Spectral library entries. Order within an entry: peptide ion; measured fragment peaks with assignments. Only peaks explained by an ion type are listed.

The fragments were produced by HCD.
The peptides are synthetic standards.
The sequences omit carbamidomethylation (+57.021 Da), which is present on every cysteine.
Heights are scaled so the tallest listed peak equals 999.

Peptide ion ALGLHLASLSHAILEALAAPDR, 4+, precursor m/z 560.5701
110.07[81] imm(H);143.08[55] int AA;157.13[89] a2;
175.12[263] y1;185.13[75] b2;194.10[215] y3++;
314.17[100] int LEA;370.17[74] y3-NH3;387.20[762] y3;
458.24[497] y4;529.27[999] y5;550.82[237] b11++;
586.33[669] b12++;642.36[92] y6;642.87[522] b13++;
699.42[315] b14++;713.39[49] y7;763.94[933] b15++;
790.45[64] b16-H2O++;799.46[893] b16++;1171.65[71] b12;
1284.73[73] b13
ID confidence: 99%

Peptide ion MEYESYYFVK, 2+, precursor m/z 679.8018
102.05[91] imm(E);104.05[468] imm(M);120.08[258] imm(F);
129.10[219] y1-H2O;130.09[150] y1-NH3;136.08[764] imm(Y);
147.11[334] y1;233.10[999] a2;246.18[245] y2;
251.10[122] int SY;261.09[746] b2;265.12[248] int EY-CO;
283.14[77] int YF-CO;293.11[205] int EY;299.14[90] int YY-CO;
311.14[147] int YF;327.13[92] int YY;362.13[176] int YES-H2O;
380.15[155] int YES;393.25[300] y3;414.17[257] int SYY;
474.20[82] int YYF;556.31[205] y4;806.40[273] y6;
935.46[118] y7;1098.51[146] y8
ID confidence: 99%

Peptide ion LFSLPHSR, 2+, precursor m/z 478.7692
120.08[328] imm(F);175.12[50] y1;233.16[573] a2;
235.12[45] int PH;248.63[134] y4++;261.16[235] b2;
262.15[40] y2;305.18[32] y5++;330.18[217] b3-H2O;
339.69[23] y6-H2O++;348.19[184] b3;382.18[16] y3-NH3;
399.21[46] y3;422.23[57] y7++;496.26[924] y4;
609.35[127] y5;678.37[31] y6-H2O;679.36[39] y6-NH3;
696.38[999] y6;825.44[19] y7-H2O;843.45[197] y7
ID confidence: 99%